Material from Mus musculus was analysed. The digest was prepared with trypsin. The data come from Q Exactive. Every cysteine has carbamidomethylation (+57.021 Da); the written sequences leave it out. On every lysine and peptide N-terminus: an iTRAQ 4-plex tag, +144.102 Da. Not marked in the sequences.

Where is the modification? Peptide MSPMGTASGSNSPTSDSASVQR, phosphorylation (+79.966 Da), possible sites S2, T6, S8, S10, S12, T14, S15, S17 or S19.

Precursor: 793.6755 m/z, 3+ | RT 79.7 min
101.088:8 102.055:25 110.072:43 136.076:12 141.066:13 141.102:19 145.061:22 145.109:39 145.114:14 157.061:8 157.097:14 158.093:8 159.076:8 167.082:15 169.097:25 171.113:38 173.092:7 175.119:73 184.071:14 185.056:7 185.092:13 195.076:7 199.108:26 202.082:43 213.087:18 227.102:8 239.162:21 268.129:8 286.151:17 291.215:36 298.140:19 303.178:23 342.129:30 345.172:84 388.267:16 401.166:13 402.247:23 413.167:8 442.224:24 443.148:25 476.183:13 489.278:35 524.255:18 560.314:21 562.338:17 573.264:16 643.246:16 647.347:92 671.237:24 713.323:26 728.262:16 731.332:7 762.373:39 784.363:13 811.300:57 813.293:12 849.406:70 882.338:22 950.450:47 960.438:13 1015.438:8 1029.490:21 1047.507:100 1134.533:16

The peptide is MS(ph)PMGTASGSNSPTSDSASVQR; the site is S2. Modification at S2 explains b_2 at 443.148, b_4 at 671.237 and b_5 at 728.262; modification at T6 does not. A modification at S2 accounts for b_2 at 443.148, b_4 at 671.237 and b_5 at 728.262, whereas one at S8 does not. Ion evidence (b_2 at 443.148, b_4 at 671.237 and b_5 at 728.262) fits S2, not S10.

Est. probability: 99%
Fragment ions:
int GT-H2O 141.066
int SG 145.061
intact tag 145.109
int SP-CO 157.097
y_1-NH3 158.093
int GT 159.076
int SP-H2O 167.082
int PT-CO 171.113
int TA 173.092
y_1 175.119
int SN-H2O 184.071
int SP 185.092
int PT 199.108
int SN 202.082
y_2-NH3 286.151
y_2 303.178
b_2-H3PO4 345.172
int PTSD 401.166
y_3 402.247
b_3-H3PO4 442.224
b_2 443.148
y_4 489.278
y_10++ 524.255
y_5 560.314
b_4-H3PO4 573.264
a_4 643.246
y_6 647.347
b_4 671.237
b_5 728.262
b_6-H3PO4 731.332
y_7 762.373
b_6-H2O 811.300
y_8 849.406
b_7-H2O 882.338
y_9 950.450
y_10-H2O 1029.490
y_10 1047.507
y_11 1134.533